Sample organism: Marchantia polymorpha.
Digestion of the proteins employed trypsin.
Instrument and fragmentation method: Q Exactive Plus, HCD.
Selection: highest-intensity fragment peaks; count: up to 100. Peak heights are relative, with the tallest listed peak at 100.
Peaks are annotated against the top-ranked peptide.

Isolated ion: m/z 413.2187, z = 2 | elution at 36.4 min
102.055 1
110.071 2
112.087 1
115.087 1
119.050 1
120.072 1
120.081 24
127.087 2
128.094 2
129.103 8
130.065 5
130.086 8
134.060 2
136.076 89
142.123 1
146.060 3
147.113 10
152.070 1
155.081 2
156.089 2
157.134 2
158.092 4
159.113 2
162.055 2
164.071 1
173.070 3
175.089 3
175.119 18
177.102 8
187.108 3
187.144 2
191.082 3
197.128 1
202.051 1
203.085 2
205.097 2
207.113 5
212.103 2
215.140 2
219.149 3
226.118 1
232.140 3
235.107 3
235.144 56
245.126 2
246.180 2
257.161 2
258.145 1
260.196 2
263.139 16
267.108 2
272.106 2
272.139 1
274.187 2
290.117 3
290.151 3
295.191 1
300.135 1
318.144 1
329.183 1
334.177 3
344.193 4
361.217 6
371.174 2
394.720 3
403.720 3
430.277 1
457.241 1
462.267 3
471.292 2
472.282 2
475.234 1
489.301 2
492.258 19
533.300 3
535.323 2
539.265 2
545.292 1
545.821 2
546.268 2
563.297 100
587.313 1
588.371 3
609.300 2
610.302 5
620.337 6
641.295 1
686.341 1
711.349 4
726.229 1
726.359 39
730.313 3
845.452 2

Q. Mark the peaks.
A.
| m/z | ion |
|---|---|
| 175.12 | y1 +R |
| 274.19 | y2 +V |
| 361.22 | y3 +S |
| 492.26 | y4 +M |
| 563.30 | y5 +A |
| 726.36 | y6 +Y |
| 263.14 | b2 +VY |
| 334.18 | b3 +A |
| 158.09 | y1-17 |
| 257.16 | y2-17 |
| 344.19 | y3-17 |
| 475.23 | y4-17 |
| 546.27 | y5-17 |
| 245.13 | b2-18 |
| 235.14 | a2 |
| 159.11 | internal SV-28 |
| 175.09 | internal AM-28 |
| 187.11 | internal SV |
| 203.09 | internal AM |
| 207.11 | internal YA-28 |
| 235.11 | internal YA |
| 272.11 | internal AMS-18 |
| 290.12 | internal AMS |
| 112.09 | R-17 immonium |
| 136.08 | Y immonium |

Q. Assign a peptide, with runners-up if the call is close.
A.
  VYAMSVR: secure, 99%

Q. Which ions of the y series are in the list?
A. y1, y2, y3, y4, y5 and y6.

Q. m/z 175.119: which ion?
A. You are looking at y1 at m/z 175.119, which corresponds to the last residue (R), charge 1+.

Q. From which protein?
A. Uncharacterized protein (AXG93_374s1170, A0A176WHS5), residues 156 to 162.

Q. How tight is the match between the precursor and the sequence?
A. The m/z should be 413.2180 in theory, so the error is +1.7 ppm.